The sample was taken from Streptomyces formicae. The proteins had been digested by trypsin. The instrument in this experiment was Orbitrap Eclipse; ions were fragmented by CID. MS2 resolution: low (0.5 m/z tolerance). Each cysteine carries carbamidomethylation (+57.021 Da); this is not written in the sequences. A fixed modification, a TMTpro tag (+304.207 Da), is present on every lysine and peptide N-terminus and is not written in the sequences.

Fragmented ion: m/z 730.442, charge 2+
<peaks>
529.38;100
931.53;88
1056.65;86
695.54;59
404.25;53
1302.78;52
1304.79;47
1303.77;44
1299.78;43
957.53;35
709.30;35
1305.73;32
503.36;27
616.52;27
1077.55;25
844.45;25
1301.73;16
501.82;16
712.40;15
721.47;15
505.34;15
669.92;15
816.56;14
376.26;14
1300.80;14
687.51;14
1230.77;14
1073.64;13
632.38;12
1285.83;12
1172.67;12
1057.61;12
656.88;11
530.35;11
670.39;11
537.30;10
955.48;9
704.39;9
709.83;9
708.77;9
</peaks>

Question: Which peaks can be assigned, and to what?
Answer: 529.38 = y5, 931.53 = b6, 1056.65 = y10, 404.25 = b1, 957.53 = y9, 503.36 = b2, 616.52 = b3, 844.45 = y8, 721.47 = prec-H2O^2+, 816.56 = b5, 376.26 = a1, 687.51 = b4, 1073.64 = b8, 1285.83 = b10, 1172.67 = b9, 1057.61 = y10 isotope, 530.35 = y5 isotope

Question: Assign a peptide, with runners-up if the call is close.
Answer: VVIAEDAAVLR - 99%

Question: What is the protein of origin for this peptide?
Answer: Putative two-component system response regulator (KY5_7698c, A0A291QMH9), residues 17 to 27.

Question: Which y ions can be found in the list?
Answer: y5, y8, y9 and y10.